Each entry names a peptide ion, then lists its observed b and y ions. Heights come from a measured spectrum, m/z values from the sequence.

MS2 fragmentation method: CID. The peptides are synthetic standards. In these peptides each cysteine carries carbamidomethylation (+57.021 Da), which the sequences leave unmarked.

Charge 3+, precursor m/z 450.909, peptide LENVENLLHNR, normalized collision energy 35
m=175.119 h=1 [y1] | m=213.614 h=1 [y3^2] | m=243.134 h=11 [b2] | m=270.156 h=1 [y4^2] | m=289.162 h=1 [y2] |
m=326.698 h=1 [y5^2] | m=357.177 h=2 [b3] | m=383.720 h=2 [y6^2] | m=426.221 h=3 [y3] | m=448.241 h=1 [y7^2] |
m=456.245 h=1 [b4] | m=497.775 h=7 [y8^2] | m=531.783 h=1 [b9^2] | m=539.305 h=2 [y4] | m=554.797 h=100 [y9^2] |
m=585.288 h=1 [b5] | m=588.804 h=1 [b10^2] | m=619.318 h=19 [y10^2] | m=652.389 h=1 [y5] | m=699.331 h=1 [b6] |
m=766.432 h=1 [y6] | m=812.415 h=1 [b7] | m=895.474 h=1 [y7] | m=925.499 h=1 [b8]

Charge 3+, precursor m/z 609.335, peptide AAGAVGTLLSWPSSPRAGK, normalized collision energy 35
m=200.103 h=2 [b3] | m=204.134 h=1 [y2] | m=264.666 h=1 [y5^2] | m=271.140 h=8 [b4] | m=275.171 h=1 [y3] |
m=308.182 h=1 [y6^2] | m=351.698 h=1 [y7^2] | m=370.208 h=11 [b5] | m=400.225 h=3 [y8^2] | m=427.230 h=1 [b6] |
m=431.272 h=1 [y4] | m=493.264 h=5 [y9^2] | m=528.278 h=1 [b7] | m=528.325 h=1 [y5] | m=536.780 h=6 [y10^2] |
m=593.322 h=7 [y11^2] | m=615.357 h=1 [y6] | m=641.362 h=1 [b8] | m=649.864 h=4 [y12^2] | m=700.388 h=9 [y13^2] |
m=702.389 h=1 [y7] | m=728.899 h=100 [y14^2] | m=754.446 h=1 [b9] | m=776.418 h=1 [b16^2] | m=778.433 h=63 [y15^2] |
m=799.442 h=2 [y8] | m=811.936 h=1 [b17^2] | m=813.952 h=6 [y16^2] | m=840.447 h=1 [b18^2] | m=841.478 h=2 [b10] |
m=842.462 h=80 [y17^2] | m=877.981 h=2 [y18^2] | m=985.521 h=1 [y9] | m=1027.557 h=1 [b11] | m=1072.553 h=1 [y10] |
m=1211.642 h=1 [b13] | m=1298.674 h=1 [b14] | m=1298.722 h=1 [y12]

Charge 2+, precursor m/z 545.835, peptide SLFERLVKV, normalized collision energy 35
m=201.123 h=16 [b2] | m=246.181 h=2 [y2] | m=307.721 h=4 [y5^2] | m=345.250 h=67 [y3] | m=348.192 h=15 [b3] |
m=372.242 h=5 [y6^2] | m=423.248 h=12 [b7^2] | m=445.777 h=67 [y7^2] | m=458.334 h=15 [y4] | m=477.234 h=11 [b4] |
m=487.295 h=100 [b8^2] | m=502.319 h=51 [y8^2] | m=743.477 h=34 [y6] | m=746.420 h=23 [b6] | m=845.488 h=16 [b7] |
m=890.546 h=23 [y7] | m=973.583 h=4 [b8]

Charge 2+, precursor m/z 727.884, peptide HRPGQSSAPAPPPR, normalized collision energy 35
m=272.172 h=1 [y2] | m=294.167 h=18 [b2] | m=353.206 h=1 [y7^2] | m=369.224 h=2 [y3] | m=411.204 h=2 [b8^2] |
m=440.238 h=1 [y9^2] | m=448.242 h=1 [b4] | m=459.731 h=8 [b9^2] | m=466.277 h=19 [y4] | m=495.249 h=3 [b10^2] |
m=504.267 h=1 [y10^2] | m=537.314 h=1 [y5] | m=543.776 h=3 [b11^2] | m=576.300 h=2 [b5] | m=581.304 h=5 [y12^2] |
m=592.302 h=3 [b12^2] | m=634.367 h=13 [y6] | m=659.355 h=3 [y13^2] | m=663.332 h=3 [b6] | m=705.404 h=17 [y7] |
m=750.364 h=1 [b7] | m=792.436 h=4 [y8] | m=821.401 h=9 [b8] | m=879.468 h=5 [y9] | m=918.454 h=1 [b9] |
m=989.491 h=41 [b10] | m=1007.527 h=1 [y10] | m=1064.548 h=3 [y11] | m=1086.544 h=5 [b11] | m=1161.601 h=100 [y12] |
m=1183.597 h=2 [b12] | m=1280.649 h=5 [b13]

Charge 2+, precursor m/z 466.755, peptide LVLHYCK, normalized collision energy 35
m=147.113 h=2 [y1] | m=213.160 h=27 [b2] | m=304.136 h=7 [y4^2] | m=307.143 h=7 [y2] | m=326.244 h=4 [b3] |
m=360.679 h=81 [y5^2] | m=393.702 h=1 [b6^2] | m=410.213 h=17 [y6^2] | m=470.207 h=4 [y3] | m=607.266 h=42 [y4] |
m=626.366 h=4 [b5] | m=720.350 h=100 [y5] | m=786.397 h=8 [b6] | m=819.418 h=5 [y6]

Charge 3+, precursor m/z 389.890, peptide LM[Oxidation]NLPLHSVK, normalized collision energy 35
m=147.113 h=8 [y1] | m=167.110 h=1 [y3^2] | m=235.640 h=19 [y4^2] | m=246.181 h=2 [y2] | m=261.127 h=27 [b2] |
m=292.182 h=2 [y5^2] | m=333.213 h=19 [y3] | m=340.708 h=52 [y6^2] | m=375.170 h=17 [b3] | m=397.250 h=8 [y7^2] |
m=418.228 h=8 [b7^2] | m=454.272 h=71 [y8^2] | m=461.744 h=12 [b8^2] | m=470.272 h=32 [y4] | m=488.254 h=27 [b4] |
m=511.279 h=6 [b9^2] | m=527.789 h=100 [y9^2] | m=583.356 h=6 [y5] | m=585.307 h=11 [b5] | m=680.409 h=74 [y6] |
m=698.391 h=5 [b6] | m=793.493 h=2 [y7] | m=835.449 h=1 [b7] | m=907.536 h=1 [y8] | m=922.482 h=1 [b8]

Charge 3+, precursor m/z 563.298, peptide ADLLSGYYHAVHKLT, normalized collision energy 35
m=181.126 h=1 [y3^2] | m=187.071 h=2 [b2] | m=233.150 h=1 [y2] | m=299.190 h=1 [y5^2] | m=300.155 h=12 [b3] |
m=334.708 h=1 [y6^2] | m=361.245 h=1 [y3] | m=403.238 h=1 [y7^2] | m=413.239 h=7 [b4] | m=484.769 h=2 [y8^2] |
m=498.303 h=2 [y4] | m=500.271 h=5 [b5] | m=557.293 h=9 [b6] | m=594.812 h=27 [y10^2] | m=595.796 h=2 [b11^2] |
m=597.372 h=1 [y5] | m=638.328 h=100 [y11^2] | m=664.325 h=1 [b12^2] | m=668.409 h=1 [y6] | m=694.870 h=51 [y12^2] |
m=720.356 h=1 [b7] | m=728.373 h=3 [b13^2] | m=751.412 h=37 [y13^2] | m=784.915 h=2 [b14^2] | m=805.468 h=1 [y7] |
m=808.925 h=5 [y14^2] | m=883.420 h=1 [b8] | m=968.531 h=1 [y8] | m=1020.479 h=1 [b9] | m=1091.516 h=1 [b10]

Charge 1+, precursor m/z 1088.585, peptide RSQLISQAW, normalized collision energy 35
m=372.199 h=8 [b3] | m=404.193 h=1 [y3] | m=485.283 h=11 [b4] | m=491.225 h=3 [y4] | m=598.367 h=16 [b5] |
m=604.309 h=2 [y5] | m=685.399 h=32 [b6] | m=717.393 h=2 [y6] | m=813.458 h=64 [b7] | m=845.452 h=5 [y7] |
m=884.495 h=100 [b8] | m=932.484 h=2 [y8]

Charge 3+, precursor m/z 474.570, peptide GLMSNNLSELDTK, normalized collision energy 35
m=147.113 h=1 [y1] | m=171.113 h=9 [b2] | m=238.639 h=1 [y4^2] | m=248.160 h=1 [y2] | m=302.153 h=3 [b3] |
m=303.161 h=1 [y5^2] | m=346.677 h=4 [y6^2] | m=363.187 h=2 [y3] | m=389.185 h=3 [b4] | m=403.219 h=4 [y7^2] |
m=460.240 h=7 [y8^2] | m=476.271 h=1 [y4] | m=503.228 h=2 [b5] | m=517.262 h=2 [y9^2] | m=560.778 h=13 [y10^2] |
m=605.314 h=9 [y5] | m=617.271 h=100 [b6] | m=626.298 h=45 [y11^2] | m=692.346 h=43 [y6] | m=730.355 h=4 [b7] |
m=805.430 h=1 [y7] | m=817.387 h=2 [b8] | m=919.473 h=1 [y8] | m=946.430 h=1 [b9] | m=1033.516 h=1 [y9] |
m=1059.514 h=1 [b10]

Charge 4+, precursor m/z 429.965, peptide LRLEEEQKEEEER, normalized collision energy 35
m=135.600 h=2 [b2^2] | m=152.584 h=1 [y2^2] | m=175.119 h=13 [y1] | m=192.142 h=2 [b3^2] | m=217.106 h=2 [y3^2] |
m=256.663 h=41 [b4^2] | m=270.192 h=33 [b2] | m=304.162 h=26 [y2] | m=316.486 h=6 [y7^3] | m=321.184 h=45 [b5^2] |
m=342.857 h=3 [b8^3] | m=346.148 h=2 [y5^2] | m=359.500 h=7 [y8^3] | m=383.277 h=13 [b3] | m=385.706 h=47 [b6^2] |
m=385.872 h=47 [b9^3] | m=410.196 h=39 [y6^2] | m=433.204 h=3 [y3] | m=449.735 h=7 [b7^2] | m=471.900 h=15 [b11^3] |
m=474.225 h=100 [y7^2] | m=483.223 h=26 [y11^3] | m=512.319 h=45 [b4] | m=513.783 h=18 [b8^2] | m=535.257 h=19 [y12^3] |
m=538.746 h=87 [y8^2] | m=562.247 h=7 [y4] | m=578.304 h=13 [b9^2] | m=603.268 h=67 [y9^2] | m=641.362 h=24 [b5] |
m=642.825 h=21 [b10^2] | m=667.789 h=2 [y10^2] | m=691.289 h=4 [y5] | m=770.404 h=2 [b6] | m=802.382 h=1 [y12^2] |
m=819.384 h=1 [y6] | m=898.463 h=1 [b7] | m=947.443 h=1 [y7]

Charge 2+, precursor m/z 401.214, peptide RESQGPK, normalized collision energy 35
m=147.113 h=29 [y1] | m=215.126 h=5 [y4^2] | m=244.166 h=10 [y2] | m=251.124 h=2 [b4^2] | m=279.635 h=2 [b5^2] |
m=286.151 h=3 [b2] | m=301.187 h=4 [y3] | m=323.164 h=8 [y6^2] | m=328.162 h=4 [b6^2] | m=373.183 h=100 [b3] |
m=429.246 h=2 [y4] | m=501.242 h=2 [b4] | m=516.278 h=3 [y5] | m=558.263 h=12 [b5] | m=645.320 h=3 [y6] |
m=655.316 h=17 [b6]